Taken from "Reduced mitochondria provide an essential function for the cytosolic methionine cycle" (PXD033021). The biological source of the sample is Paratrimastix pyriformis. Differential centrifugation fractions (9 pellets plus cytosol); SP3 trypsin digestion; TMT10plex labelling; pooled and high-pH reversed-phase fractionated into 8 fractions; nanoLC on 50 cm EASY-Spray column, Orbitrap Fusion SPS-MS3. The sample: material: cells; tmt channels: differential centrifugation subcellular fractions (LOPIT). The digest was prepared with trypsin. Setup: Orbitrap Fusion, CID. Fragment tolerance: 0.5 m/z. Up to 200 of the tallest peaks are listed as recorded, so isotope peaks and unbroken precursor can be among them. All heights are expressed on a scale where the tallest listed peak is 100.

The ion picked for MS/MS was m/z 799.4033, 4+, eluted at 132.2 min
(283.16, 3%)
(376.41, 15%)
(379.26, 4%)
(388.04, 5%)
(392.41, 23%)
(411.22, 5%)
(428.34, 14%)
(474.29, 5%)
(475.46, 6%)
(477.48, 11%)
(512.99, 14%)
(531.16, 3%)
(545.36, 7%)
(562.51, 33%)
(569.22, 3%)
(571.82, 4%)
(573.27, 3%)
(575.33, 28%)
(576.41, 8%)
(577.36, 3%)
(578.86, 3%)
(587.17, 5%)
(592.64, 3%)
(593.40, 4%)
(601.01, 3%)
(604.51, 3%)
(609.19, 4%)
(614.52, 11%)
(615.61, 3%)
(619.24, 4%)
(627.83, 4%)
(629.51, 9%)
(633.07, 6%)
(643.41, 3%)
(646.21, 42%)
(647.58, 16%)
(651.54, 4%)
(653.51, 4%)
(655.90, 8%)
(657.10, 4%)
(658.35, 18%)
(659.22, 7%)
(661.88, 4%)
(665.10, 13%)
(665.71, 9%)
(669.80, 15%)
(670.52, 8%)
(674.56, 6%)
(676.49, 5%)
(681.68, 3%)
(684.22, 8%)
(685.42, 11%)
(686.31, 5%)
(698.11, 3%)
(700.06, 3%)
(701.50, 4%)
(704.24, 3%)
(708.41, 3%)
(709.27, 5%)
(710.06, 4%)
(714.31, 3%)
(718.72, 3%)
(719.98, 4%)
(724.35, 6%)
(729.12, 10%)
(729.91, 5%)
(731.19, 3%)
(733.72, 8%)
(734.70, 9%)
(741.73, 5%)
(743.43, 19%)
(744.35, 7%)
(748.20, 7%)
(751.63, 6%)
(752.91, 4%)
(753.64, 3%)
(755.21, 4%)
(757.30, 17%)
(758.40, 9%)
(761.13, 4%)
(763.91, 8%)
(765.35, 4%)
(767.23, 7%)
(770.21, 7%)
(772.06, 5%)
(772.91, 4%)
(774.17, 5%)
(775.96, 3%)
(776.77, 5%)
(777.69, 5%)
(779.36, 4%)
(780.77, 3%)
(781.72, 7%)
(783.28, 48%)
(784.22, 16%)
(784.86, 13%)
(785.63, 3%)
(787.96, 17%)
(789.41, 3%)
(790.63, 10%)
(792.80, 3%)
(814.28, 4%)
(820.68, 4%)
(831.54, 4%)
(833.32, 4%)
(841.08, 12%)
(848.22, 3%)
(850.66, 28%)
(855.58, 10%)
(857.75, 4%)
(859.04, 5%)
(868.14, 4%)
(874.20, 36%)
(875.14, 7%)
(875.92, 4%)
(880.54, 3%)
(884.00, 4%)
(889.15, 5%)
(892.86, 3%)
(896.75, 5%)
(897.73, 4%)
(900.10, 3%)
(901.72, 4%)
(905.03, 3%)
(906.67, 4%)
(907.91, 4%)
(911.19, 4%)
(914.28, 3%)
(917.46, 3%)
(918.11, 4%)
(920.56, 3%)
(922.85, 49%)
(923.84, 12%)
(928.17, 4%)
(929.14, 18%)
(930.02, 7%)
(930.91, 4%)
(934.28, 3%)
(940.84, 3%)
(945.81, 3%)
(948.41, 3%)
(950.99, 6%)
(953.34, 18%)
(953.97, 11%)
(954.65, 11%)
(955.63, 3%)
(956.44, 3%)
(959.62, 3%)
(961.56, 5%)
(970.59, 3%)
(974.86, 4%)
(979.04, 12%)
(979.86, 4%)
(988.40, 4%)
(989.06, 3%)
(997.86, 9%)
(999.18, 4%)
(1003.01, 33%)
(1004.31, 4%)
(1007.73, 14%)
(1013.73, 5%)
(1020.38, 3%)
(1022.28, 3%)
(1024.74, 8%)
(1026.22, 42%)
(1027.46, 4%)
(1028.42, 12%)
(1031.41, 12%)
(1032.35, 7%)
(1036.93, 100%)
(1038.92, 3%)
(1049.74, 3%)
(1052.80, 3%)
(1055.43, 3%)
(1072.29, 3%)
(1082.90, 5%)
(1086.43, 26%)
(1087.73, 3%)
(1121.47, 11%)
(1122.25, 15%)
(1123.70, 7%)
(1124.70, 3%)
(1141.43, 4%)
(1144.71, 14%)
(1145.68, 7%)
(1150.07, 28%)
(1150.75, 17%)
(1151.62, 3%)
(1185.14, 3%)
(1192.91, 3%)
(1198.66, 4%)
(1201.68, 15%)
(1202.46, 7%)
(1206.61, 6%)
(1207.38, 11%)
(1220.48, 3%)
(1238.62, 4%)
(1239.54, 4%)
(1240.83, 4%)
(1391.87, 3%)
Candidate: (tmt)-DQ(deam)AIVC(cam)NIGHFDNEIDVAGLHAFPGVR (good)
Theoretical neutral mass: 3193.5818 Da | Precursor error: +0.7 ppm | Share of listed intensity explained: 40% | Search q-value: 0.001 | Source protein: Adenosylhomocysteinase (PAPYR_7721, A0ABQ8UEP3) | Measured neutral mass: 3193.584 Da | Order not shown by the fragments: D1-I4, C6-N7, D12-E14, P24-R27
Peak annotations:
428.34  y4
562.51  y11²⁺
575.33  y5
576.41  y5 M+1
646.21  y6
658.35  b4
659.22  b4 M+1
669.80  b10²⁺
743.43  b11²⁺
757.30  b5
758.40  b5 M+1
783.28  y7
784.22  y7 M+1
855.58  y16²⁺
874.20  b22³⁺
922.85  b14²⁺
929.14  y17²⁺
953.34  y9
979.04  b15²⁺
997.86  y18²⁺
1026.22  y19²⁺
1031.41  b7
1032.35  b7 M+1
1036.93  b16²⁺
1086.43  b17²⁺
1121.47  b18²⁺
1150.07  b19²⁺
1201.68  b9
1238.62  y12